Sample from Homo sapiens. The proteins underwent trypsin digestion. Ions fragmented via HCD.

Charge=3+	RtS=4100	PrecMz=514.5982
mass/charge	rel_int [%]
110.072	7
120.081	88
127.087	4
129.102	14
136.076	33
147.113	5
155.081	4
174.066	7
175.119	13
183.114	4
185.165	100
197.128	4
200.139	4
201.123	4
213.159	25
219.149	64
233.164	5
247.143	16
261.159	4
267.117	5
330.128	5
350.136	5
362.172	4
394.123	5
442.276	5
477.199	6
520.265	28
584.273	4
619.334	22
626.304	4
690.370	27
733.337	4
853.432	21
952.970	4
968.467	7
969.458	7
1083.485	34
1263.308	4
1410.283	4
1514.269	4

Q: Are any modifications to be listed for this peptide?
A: Yes, it bears carbamidomethylation on C11.

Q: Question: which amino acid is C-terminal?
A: K = lysine.

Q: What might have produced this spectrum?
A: VIFVDDYAVGC(+57.02)RK, high, 99%

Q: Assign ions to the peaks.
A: 147.113 = y1; 520.265 = y4; 619.334 = y5; 690.370 = y6; 853.432 = y7; 968.467 = y8; 1083.485 = y9; 213.159 = b2; 129.102 = y1-18; 185.165 = a2; 219.149 = int FV-28; 233.164 = int IF-28; 247.143 = int FV; 261.159 = int IF; 330.128 = int VDD; 350.136 = int DYA; 362.172 = int FVD; 394.123 = int DDY; 477.199 = int FVDD; 120.081 = imm F; 136.076 = imm Y

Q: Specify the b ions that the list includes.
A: b2.

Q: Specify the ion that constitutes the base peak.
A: Peak at m/z 185.165, assigned a2: the first 2 residues (VI), charge 1+, minus CO.